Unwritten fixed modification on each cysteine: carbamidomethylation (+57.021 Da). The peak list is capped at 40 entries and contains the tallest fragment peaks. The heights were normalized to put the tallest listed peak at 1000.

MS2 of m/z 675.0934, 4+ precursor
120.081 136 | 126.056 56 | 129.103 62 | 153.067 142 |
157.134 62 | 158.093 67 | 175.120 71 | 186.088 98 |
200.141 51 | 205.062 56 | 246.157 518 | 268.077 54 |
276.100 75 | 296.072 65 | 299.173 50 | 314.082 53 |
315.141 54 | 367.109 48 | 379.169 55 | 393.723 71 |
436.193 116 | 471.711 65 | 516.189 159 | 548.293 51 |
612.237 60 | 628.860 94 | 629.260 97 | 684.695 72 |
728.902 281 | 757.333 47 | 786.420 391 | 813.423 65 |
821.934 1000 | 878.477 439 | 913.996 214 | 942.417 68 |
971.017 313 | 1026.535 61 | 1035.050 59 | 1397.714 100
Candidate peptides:
#1 [+42.0106]-QCANLQNAIADAEQRGELALKDAR: 40%
Observed mass: 2696.344 Da
Ion assignments:
y1	175.120
y2	246.157
y11++	628.860
y13++	728.902
y14++	786.420
y15++	821.934
y15+++	548.293
y16++	878.477
y17++	913.996
y18++	971.017
y19++	1035.050
b4	516.189
b6	757.333
b8	942.417
y1-NH3	158.093
y15-NH3++	813.423
y19-NH3++	1026.535
b2-NH3	314.082
int(AN)	186.088
int(ANL)	299.173

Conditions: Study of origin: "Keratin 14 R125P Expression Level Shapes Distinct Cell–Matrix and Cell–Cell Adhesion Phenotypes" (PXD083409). Organism(s): Homo sapiens. The peptides come from proteins digested with trypsin. The instrument used was Q Exactive HF.